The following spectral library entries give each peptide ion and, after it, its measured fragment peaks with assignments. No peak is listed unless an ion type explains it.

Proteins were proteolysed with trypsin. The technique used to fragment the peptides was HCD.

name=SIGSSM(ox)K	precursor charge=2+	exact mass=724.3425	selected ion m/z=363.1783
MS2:
    84.080:19 = immonium K-NH3
    86.096:17 = immonium L/I
    129.102:59 = y_1-H2O
    130.086:22 = y_1-NH3
    147.113:60 = y_1
    173.128:100 = a_2
    201.124:8 = b_2
    230.149:5 = a_3
    240.134:4 = b_3-H2O
    258.145:5 = b_3
    294.149:6 = y_2
    317.183:3 = a_4
    345.180:4 = b_4
    381.181:3 = y_3
    461.238:40 = y_5-CH4SO
    507.227:3 = y_5-H2O
    525.236:19 = y_5
$$$$
Reliability: very strong, 98%

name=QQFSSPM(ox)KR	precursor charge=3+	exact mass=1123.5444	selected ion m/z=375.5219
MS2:
    120.081:2 = immonium F
    158.092:3 = y_1-NH3
    175.119:18 = y_1
    265.640:9 = y_4-NH3++
    274.153:40 = y_4++
    308.664:1 = y_5-H2O++
    317.669:2 = y_5++
    373.188:3 = internal PM(ox)K
    432.235:2 = y_3-H2O
    433.220:16 = y_3-NH3
    450.246:40 = y_3
    530.273:7 = y_4-NH3
    547.299:100 = y_4
    634.331:6 = y_5
$$$$
Reliability: strong, 90%

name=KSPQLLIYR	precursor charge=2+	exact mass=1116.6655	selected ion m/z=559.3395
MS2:
    84.080:13 = immonium K-NH3
    86.096:23 = immonium L/I
    136.073:11 = immonium Y
    175.118:29 = y_1
    198.123:12 = b_2-H2O
    226.119:19 = internal PQ
    451.273:12 = y_3
    451.776:100 = y_7++
    550.823:21 = parent-NH3++
    564.355:17 = y_4
    677.437:42 = y_5
    805.478:22 = y_6
    902.542:100 = y_7
    989.573:51 = y_8
$$$$
Reliability: very strong, 99%